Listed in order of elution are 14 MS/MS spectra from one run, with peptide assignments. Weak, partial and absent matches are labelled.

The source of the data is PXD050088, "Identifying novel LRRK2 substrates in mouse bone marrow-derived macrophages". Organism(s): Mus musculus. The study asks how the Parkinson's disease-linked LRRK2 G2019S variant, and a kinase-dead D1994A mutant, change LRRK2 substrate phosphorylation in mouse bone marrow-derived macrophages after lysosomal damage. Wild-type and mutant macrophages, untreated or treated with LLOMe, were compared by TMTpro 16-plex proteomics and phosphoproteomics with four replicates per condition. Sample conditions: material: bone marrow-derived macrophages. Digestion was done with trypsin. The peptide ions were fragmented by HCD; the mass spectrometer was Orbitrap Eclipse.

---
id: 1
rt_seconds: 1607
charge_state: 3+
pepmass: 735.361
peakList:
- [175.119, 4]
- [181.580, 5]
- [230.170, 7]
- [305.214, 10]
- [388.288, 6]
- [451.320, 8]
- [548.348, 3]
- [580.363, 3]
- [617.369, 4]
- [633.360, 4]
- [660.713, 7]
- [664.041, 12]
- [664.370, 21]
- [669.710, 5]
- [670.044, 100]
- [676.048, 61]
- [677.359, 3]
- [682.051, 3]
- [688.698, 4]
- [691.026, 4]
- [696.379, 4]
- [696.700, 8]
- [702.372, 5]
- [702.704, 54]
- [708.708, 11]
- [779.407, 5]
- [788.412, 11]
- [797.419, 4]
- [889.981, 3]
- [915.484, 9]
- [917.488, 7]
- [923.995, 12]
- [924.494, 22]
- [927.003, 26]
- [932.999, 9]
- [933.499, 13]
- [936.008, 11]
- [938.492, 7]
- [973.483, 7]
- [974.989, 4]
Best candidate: (tmtpro)-SRS(ph)GS(ph)QGRTGSVEK(tmtpro)
Match confidence: 60%
Runners-up: (tmtpro)-SRS(ph)GSQGRTGS(ph)VEK(tmtpro) [10%]; (tmtpro)-SRS(ph)GSQGRT(ph)GSVEK(tmtpro) [5%]; another sequence or form [25%]
Positional isomers that this scan does not fully resolve.
Fragment ions (top candidate): 451.320 (y1 +K(tmtpro)), 580.363 (y2 +E), 633.360 (y9^2), 548.348 (b2 +(tmtpro)-SR), 696.379 (y11-H3PO4^2), 617.369 (b3-H3PO4), 702.704 (precursor-H3PO4^3), 305.214 (tag ion)

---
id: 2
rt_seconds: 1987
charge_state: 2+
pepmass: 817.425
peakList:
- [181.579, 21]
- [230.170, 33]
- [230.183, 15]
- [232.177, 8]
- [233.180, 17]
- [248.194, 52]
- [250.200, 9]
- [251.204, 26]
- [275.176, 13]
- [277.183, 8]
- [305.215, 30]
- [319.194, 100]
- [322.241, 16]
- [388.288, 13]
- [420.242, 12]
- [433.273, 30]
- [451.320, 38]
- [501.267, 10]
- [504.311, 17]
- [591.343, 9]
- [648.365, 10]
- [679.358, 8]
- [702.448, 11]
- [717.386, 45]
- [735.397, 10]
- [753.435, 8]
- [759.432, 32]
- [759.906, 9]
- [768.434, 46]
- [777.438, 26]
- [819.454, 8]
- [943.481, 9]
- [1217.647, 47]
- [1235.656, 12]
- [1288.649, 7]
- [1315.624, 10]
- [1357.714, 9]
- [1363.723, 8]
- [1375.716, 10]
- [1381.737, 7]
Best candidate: (tmtpro)-DTASHS(ph)SLK(tmtpro)
Match confidence: 65%
Runners-up: (tmtpro)-DTASHSS(ph)LK(tmtpro) [25%]
Positional isomers that this scan does not fully resolve.
Source protein: ARF GTPase-activating protein GIT2 (Git2, Q9JLQ2)
Residues: 443-451
Taxon: Mus musculus
Fragment ions (top candidate): 451.320 (y1 +K(tmtpro)), 420.242 (b1 +(tmtpro)-D), 679.358 (b4 +TAS), 768.434 (precursor-H3PO4^2), 305.215 (tag ion)

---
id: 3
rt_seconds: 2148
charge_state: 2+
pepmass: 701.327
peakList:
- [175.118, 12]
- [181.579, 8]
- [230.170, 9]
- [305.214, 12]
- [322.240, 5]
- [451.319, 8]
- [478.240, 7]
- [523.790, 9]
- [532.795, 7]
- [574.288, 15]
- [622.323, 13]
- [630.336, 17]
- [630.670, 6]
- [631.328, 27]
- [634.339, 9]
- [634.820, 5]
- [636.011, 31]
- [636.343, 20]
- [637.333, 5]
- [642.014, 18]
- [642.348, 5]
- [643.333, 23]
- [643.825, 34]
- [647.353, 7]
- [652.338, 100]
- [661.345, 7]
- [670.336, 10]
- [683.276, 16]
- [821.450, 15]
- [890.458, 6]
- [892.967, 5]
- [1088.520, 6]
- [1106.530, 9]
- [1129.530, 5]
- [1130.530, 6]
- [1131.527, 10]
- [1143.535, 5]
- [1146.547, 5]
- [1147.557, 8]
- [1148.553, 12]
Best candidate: (tmtpro)-YSDRFSS(ph)R
Match confidence: 60%
Runners-up: (tmtpro)-YSDRFS(ph)SR [30%]
Positional isomers that this scan does not fully resolve.
Source protein: Serine/arginine-rich splicing factor 5 (Srsf5, O35326)
Residues: 85-92
Taxon: Mus musculus
Fragment ions (top candidate): 175.118 (y1 +R), 670.336 (b3 +(tmtpro)-YSD), 478.240 (y4-H3PO4), 634.339 (y5-H3PO4), 642.348 (a3), 652.338 (precursor-H3PO4^2), 305.214 (tag ion)

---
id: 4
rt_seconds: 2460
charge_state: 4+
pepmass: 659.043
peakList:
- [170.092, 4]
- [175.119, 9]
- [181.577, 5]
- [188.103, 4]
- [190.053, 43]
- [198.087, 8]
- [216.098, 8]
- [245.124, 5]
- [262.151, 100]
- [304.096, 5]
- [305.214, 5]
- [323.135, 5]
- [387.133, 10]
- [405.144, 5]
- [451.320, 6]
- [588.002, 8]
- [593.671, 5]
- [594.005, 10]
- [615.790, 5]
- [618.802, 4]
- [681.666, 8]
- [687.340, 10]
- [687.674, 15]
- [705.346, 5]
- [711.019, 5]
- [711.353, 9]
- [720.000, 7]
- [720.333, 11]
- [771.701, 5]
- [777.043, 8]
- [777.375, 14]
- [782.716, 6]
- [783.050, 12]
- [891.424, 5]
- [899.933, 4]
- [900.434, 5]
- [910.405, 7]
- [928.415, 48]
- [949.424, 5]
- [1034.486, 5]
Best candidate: (ac)-M(ox)NTAPSRPS(ph)PTRRDPYSFGDSR
Match confidence: 75%
Runners-up: (ac)-M(ox)NTAPS(ph)RPSPTRRDPYSFGDSR [15%]
Positional isomers that this scan does not fully resolve.
Source protein: Nuclear receptor coactivator 5 (Ncoa5, Q91W39)
Residues: 1-22
Taxon: Mus musculus
Fragment ions (top candidate): 175.119 (y1 +R), 262.151 (y2 +S), 928.415 (y8), 777.375 (y13^2), 720.000 (y18^3), 190.053 (b1 +(ac)-M(ox)), 304.096 (b2 +N), 405.144 (b3 +T), 245.124 (y2-NH3), 910.405 (y8-H2O), 720.333 (y12-NH3^2), 387.133 (b3-H2O), 188.103 (NT-CO internal), 198.087 (NT-H2O internal), 216.098 (NT internal)

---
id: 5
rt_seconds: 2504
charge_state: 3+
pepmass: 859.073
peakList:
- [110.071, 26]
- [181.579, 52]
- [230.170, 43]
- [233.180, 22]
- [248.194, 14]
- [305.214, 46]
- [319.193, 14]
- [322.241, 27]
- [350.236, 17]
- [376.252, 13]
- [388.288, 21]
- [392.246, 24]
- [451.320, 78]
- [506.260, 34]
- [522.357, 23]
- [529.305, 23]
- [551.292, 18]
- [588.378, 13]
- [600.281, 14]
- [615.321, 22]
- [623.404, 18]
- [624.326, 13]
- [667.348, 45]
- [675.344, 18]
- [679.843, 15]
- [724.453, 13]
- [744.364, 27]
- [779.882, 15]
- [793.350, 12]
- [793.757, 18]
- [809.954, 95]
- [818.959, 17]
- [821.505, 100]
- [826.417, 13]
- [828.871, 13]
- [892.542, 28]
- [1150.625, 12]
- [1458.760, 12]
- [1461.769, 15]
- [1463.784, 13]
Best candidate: (tmtpro)-SHS(ph)S(ph)PSLHQEEAPTTAK(tmtpro)
Match confidence: 45%
Runners-up: (tmtpro)-SHSS(ph)PS(ph)LHQEEAPTTAK(tmtpro) [30%]; (tmtpro)-SHS(ph)SPS(ph)LHQEEAPTTAK(tmtpro) [20%]
Positional isomers that this scan does not fully resolve.
Source protein: PH and SEC7 domain-containing protein 4 (Psd4, Q8BLR5)
Residues: 966-982
Taxon: Mus musculus
Fragment ions (top candidate): 451.320 (y1 +K(tmtpro)), 522.357 (y2 +A), 623.404 (y3 +T), 724.453 (y4 +T), 821.505 (y5 +P), 892.542 (y6 +A), 1150.625 (y8 +EE), 392.246 (b1 +(tmtpro)-S), 529.305 (b2 +H), 600.281 (b8-H3PO4^2), 793.350 (b11-H3PO4^2), 828.871 (b12-H3PO4^2), 826.417 (precursor-H3PO4^3), 110.071 (imm H), 305.214 (tag ion)

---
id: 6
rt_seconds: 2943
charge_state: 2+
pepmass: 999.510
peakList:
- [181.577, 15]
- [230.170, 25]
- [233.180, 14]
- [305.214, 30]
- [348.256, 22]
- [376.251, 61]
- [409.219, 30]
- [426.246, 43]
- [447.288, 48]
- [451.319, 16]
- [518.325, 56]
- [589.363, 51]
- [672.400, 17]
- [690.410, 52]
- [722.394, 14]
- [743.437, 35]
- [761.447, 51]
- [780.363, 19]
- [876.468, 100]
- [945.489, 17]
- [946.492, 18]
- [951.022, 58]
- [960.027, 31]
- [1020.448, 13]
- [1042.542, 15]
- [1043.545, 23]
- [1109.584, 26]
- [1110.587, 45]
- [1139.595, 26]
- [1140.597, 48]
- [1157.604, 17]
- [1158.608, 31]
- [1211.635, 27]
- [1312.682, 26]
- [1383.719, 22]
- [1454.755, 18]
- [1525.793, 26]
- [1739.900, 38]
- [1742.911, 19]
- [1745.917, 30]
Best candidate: (tmtpro)-AAAATAPPS(ph)PGPAQPGPR
Match confidence: 99%
Runners-up: nothing close
Source protein: Sterile alpha motif domain-containing protein 1 (Samd1, D3YXK1)
Residues: 142-159
Taxon: Mus musculus
Fragment ions: 426.246 (y4), 722.394 (y7 +PAQ), 876.468 (y9 +PG), 376.251 (b1 +(tmtpro)-A), 447.288 (b2 +A), 518.325 (b3 +A), 589.363 (b4 +A), 690.410 (b5 +T), 761.447 (b6 +A), 409.219 (y4-NH3), 945.489 (y10-H3PO4), 1042.542 (y11-H3PO4), 1139.595 (y12-H3PO4), 672.400 (b5-H2O), 743.437 (b6-H2O), 348.256 (a1), 305.214 (tag ion), 946.492 (y10-H3PO4+i)

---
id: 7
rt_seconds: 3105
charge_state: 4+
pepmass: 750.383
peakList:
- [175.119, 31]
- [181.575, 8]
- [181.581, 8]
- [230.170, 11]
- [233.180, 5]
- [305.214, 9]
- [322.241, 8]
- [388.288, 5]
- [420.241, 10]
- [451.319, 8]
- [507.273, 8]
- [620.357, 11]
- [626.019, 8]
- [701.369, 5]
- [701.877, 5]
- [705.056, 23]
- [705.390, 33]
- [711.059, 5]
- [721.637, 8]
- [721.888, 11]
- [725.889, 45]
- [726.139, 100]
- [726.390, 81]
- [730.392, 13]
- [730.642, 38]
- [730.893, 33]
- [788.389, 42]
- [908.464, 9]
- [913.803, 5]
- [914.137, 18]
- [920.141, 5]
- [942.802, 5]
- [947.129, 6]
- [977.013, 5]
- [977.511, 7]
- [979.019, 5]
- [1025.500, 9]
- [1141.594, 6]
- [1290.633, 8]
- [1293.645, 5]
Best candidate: (tmtpro)-DSLPSGPREEAK(tmtpro)PAS(ph)PSSVQDR
Match confidence: 85%
Runners-up: another sequence or form [15%]
Source protein: Transport and Golgi organization protein 1 homolog (Mia3, Q8BI84)
Residues: 1901-1922
Taxon: Mus musculus
Fragment ions: 175.119 (y1 +R), 788.389 (y7), 420.241 (b1 +(tmtpro)-D), 507.273 (b2 +S), 620.357 (b3 +L), 626.019 (b12^3), 1025.500 (y10-H3PO4), 725.889 (precursor-H3PO4^4), 305.214 (tag ion), 726.139 (precursor-H3PO4^4+i), 726.390 (precursor-H3PO4^4+2i)

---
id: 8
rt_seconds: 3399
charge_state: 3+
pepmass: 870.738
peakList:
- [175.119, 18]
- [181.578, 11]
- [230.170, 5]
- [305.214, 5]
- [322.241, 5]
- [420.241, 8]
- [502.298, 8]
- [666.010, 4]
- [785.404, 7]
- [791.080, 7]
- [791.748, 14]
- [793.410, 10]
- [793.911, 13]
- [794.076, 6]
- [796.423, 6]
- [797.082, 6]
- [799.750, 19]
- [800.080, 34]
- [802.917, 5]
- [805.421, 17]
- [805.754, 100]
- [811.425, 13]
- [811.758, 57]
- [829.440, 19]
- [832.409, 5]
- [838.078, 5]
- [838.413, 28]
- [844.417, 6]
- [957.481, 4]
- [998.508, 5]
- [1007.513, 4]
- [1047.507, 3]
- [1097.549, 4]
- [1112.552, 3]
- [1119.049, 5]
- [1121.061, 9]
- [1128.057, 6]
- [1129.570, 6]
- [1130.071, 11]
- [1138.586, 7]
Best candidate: (tmtpro)-DFNRT(ph)PGSRQAS(ph)PTEVVER
Match confidence: 60%
Runners-up: (tmtpro)-DFNRTPGS(ph)RQAS(ph)PTEVVER [20%]; (tmtpro)-DFNRT(ph)PGS(ph)RQASPTEVVER [5%]
Positional isomers that this scan does not fully resolve.
Source protein: Pumilio homolog 2 (Pum2, Q80U58)
Residues: 170-188
Taxon: Mus musculus
Fragment ions (top candidate): 175.119 (y1 +R), 502.298 (y4 +VVE), 829.440 (y7 +PTE), 420.241 (b1 +(tmtpro)-D), 811.425 (y7-H2O), 1097.549 (y10-H3PO4), 838.078 (precursor-H3PO4^3), 305.214 (tag ion)

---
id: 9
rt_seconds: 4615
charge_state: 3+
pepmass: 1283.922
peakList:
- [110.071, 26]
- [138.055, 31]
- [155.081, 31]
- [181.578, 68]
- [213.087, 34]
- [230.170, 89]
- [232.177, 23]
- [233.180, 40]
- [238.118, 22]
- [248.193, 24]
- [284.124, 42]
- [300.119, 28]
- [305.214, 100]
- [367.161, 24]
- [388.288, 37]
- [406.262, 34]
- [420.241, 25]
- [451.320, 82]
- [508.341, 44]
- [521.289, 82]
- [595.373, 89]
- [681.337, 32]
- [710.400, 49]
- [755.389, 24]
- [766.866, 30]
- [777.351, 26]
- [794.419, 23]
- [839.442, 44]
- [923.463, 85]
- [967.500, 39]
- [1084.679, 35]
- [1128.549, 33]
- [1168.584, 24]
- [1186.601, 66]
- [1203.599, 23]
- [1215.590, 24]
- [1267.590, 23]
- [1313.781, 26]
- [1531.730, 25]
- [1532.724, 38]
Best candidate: (tmtpro)-TDSFSNTASS(ph)PDATSPTGPLPSDQHQEDSGK(tmtpro)
Match confidence: 25%
Runners-up: (tmtpro)-TDSFSNTASSPDATS(ph)PTGPLPSDQHQEDSGK(tmtpro) [20%]; (tmtpro)-TDSFS(ph)NTASSPDATSPTGPLPSDQHQEDSGK(tmtpro) [20%]; (tmtpro)-TDSFSNTAS(ph)SPDATSPTGPLPSDQHQEDSGK(tmtpro) [10%]; another sequence or form [25%]
Positional isomers that this scan does not fully resolve.
Fragment ions (top candidate): 451.320 (y1 +K(tmtpro)), 508.341 (y2 +G), 595.373 (y3 +S), 710.400 (y4 +D), 839.442 (y5 +E), 967.500 (y6 +Q), 1531.730 (y11), 406.262 (b1 +(tmtpro)-T), 521.289 (b2 +D), 755.389 (b4 +SF), 1128.549 (b8), 1215.590 (b9 +S), 284.124 (PDA internal), 300.119 (PSD internal), 110.071 (imm H), 305.214 (tag ion), 1532.724 (y11+i)

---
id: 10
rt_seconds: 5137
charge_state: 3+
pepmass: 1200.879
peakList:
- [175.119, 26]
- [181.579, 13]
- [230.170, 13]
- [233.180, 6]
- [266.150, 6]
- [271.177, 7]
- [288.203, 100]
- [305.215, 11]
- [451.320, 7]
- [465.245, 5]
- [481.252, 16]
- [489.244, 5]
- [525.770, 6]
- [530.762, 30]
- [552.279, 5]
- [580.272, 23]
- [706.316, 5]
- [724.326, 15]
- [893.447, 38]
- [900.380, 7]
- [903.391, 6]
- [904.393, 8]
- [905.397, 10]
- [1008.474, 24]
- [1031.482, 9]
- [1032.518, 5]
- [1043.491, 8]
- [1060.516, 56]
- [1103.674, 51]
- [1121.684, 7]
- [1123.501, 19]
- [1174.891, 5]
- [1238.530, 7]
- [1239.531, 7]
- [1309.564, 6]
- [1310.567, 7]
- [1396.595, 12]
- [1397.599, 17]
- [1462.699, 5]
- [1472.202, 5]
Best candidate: (tmtpro)-C(cam)DGSPRT(ph)PPSTPPATANLSADDDFQNTDLR
Match confidence: 85%
Runners-up: another sequence or form [15%]
Source protein: Deoxynucleoside triphosphate triphosphohydrolase SAMHD1 (Samhd1, Q60710)
Residues: 46-75
Taxon: Mus musculus
Fragment ions: 175.119 (y1 +R), 288.203 (y2 +L), 893.447 (y7), 1008.474 (y8 +D), 1123.501 (y9 +D), 1238.530 (y10 +D), 1309.564 (y11 +A), 1396.595 (y12 +S), 465.245 (b1 +(tmtpro)-C(cam)), 580.272 (b2 +D), 724.326 (b4 +GS), 489.244 (b6^2 +PR), 271.177 (y2-NH3), 706.316 (b4-H2O), 1060.516 (b7-H3PO4), 530.762 (b7-H3PO4^2), 552.279 (a2), 266.150 (PPA internal), 305.215 (tag ion), 1239.531 (y10+i), 1310.567 (y11+i), 1397.599 (y12+i)

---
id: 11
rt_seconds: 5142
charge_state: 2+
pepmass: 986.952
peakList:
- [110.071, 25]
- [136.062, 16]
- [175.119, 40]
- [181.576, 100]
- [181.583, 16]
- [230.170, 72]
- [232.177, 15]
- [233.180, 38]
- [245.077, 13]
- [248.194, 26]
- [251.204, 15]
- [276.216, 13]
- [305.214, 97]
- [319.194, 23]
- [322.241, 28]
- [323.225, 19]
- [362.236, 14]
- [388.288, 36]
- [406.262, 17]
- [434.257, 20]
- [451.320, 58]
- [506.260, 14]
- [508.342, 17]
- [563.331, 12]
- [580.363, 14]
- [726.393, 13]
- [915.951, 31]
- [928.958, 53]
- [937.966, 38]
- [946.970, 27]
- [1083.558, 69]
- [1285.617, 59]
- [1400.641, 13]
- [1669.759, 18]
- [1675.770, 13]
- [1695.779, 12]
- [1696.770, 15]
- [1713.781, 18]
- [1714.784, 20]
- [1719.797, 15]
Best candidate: (tmtpro)-TS(ph)DSDQQTYLFQR
Match confidence: 98%
Runners-up: nothing close
Source protein: Optineurin (Optn, Q8K3K8)
Residues: 529-541
Taxon: Mus musculus
Fragment ions: 175.119 (y1 +R), 563.331 (y4 +LFQ), 726.393 (y5 +Y), 1083.558 (y8 +QQT), 1285.617 (y10 +SD), 1400.641 (y11 +D), 406.262 (b1 +(tmtpro)-T), 937.966 (precursor-H3PO4^2), 506.260 (QTYL internal), 305.214 (tag ion)

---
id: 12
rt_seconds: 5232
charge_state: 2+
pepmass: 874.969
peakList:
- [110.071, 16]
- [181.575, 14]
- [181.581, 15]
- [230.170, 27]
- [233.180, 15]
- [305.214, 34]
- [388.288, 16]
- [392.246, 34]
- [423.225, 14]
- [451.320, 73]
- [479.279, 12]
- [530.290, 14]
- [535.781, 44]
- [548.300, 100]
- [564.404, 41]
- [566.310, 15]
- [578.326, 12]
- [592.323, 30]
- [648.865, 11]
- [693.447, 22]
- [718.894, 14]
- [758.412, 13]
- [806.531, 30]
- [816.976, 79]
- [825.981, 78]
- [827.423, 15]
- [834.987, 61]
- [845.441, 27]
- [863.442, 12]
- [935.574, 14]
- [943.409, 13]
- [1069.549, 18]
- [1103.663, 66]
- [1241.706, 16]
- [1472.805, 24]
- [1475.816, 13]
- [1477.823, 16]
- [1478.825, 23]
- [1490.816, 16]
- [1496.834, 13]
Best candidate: (tmtpro)-SSS(ph)PAELELK(tmtpro)
Match confidence: 99%
Runners-up: nothing close
Source protein: Ral GTPase-activating protein subunit alpha-2 (Ralgapa2, A3KGS3)
Residues: 818-827
Taxon: Mus musculus
Fragment ions: 451.320 (y1 +K(tmtpro)), 564.404 (y2 +L), 693.447 (y3 +E), 806.531 (y4 +L), 935.574 (y5 +E), 1103.663 (y7 +PA), 392.246 (b1 +(tmtpro)-S), 479.279 (b2 +S), 943.409 (b6), 548.300 (b3-H3PO4), 825.981 (precursor-H3PO4^2), 305.214 (tag ion)

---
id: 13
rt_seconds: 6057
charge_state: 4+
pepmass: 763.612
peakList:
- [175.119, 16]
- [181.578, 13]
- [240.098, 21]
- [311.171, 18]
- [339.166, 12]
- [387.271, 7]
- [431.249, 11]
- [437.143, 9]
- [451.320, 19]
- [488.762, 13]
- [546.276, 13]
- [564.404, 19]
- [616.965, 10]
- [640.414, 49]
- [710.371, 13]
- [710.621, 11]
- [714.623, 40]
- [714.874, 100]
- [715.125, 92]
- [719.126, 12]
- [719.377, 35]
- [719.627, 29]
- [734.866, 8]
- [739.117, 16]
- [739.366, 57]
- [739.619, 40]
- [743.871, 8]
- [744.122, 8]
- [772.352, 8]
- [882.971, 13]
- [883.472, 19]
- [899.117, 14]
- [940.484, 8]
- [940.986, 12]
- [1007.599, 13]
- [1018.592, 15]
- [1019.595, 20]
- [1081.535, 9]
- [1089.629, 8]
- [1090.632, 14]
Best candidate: (tmtpro)-FRS(ph)PSDDGSGGIRDDGQLS(ph)PGVLVR
Match confidence: 70%
Runners-up: (tmtpro)-FRSPS(ph)DDGSGGIRDDGQLS(ph)PGVLVR [15%]
Positional isomers that this scan does not fully resolve.
Source protein: Mitogen-activated protein kinase kinase kinase kinase 1 (Map4k1, P70218)
Residues: 401-425
Taxon: Mus musculus
Fragment ions (top candidate): 175.119 (y1 +R), 387.271 (y3 +LV), 640.414 (y6 +PGV), 1007.599 (y10-H3PO4), 882.971 (y18-H3PO4^2), 940.484 (y19-H3PO4^2), 431.249 (b5-H3PO4^2), 488.762 (b6-H3PO4^2), 546.276 (b7-H3PO4^2), 772.352 (b12-NH3^2), 739.117 (precursor-H3PO4^4), 883.472 (y18-H3PO4^2+i), 940.986 (y19-H3PO4^2+i)

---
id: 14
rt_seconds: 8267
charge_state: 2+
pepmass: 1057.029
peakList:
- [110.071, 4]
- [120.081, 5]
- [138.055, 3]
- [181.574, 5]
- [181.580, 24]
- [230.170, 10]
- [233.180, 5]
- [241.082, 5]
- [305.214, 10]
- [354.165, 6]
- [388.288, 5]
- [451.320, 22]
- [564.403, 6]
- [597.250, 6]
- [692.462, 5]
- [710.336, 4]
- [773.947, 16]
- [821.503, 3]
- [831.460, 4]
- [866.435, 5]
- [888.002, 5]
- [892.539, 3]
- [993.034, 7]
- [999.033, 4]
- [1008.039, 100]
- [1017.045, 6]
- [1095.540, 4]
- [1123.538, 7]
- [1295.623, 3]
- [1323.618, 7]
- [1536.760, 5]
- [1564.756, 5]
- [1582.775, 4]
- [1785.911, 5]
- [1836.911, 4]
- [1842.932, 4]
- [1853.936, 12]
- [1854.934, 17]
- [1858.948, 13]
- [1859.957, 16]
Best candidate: (ac)-S(ph)ELDQLRQEAEQLK(tmtpro)
Match confidence: 99%
Runners-up: nothing close
Source protein: Guanine nucleotide-binding protein G(I)/G(S)/G(T) subunit beta-1 (Gnb1, P62874)
Residues: 2-15
Taxon: Mus musculus
Fragment ions: 451.320 (y1 +K(tmtpro)), 564.403 (y2 +L), 692.462 (y3 +Q), 821.503 (y4 +E), 892.539 (y5 +A), 773.947 (y10^2), 831.460 (y11^2 +D), 888.002 (y12^2 +L), 241.082 (b2-H3PO4), 354.165 (b3-H3PO4), 597.250 (b5-H3PO4), 710.336 (b6-H3PO4), 866.435 (b7-H3PO4), 1123.538 (b9-H3PO4), 1323.618 (b11-H3PO4), 1564.756 (b13-H3PO4), 1008.039 (precursor-H3PO4^2), 305.214 (tag ion)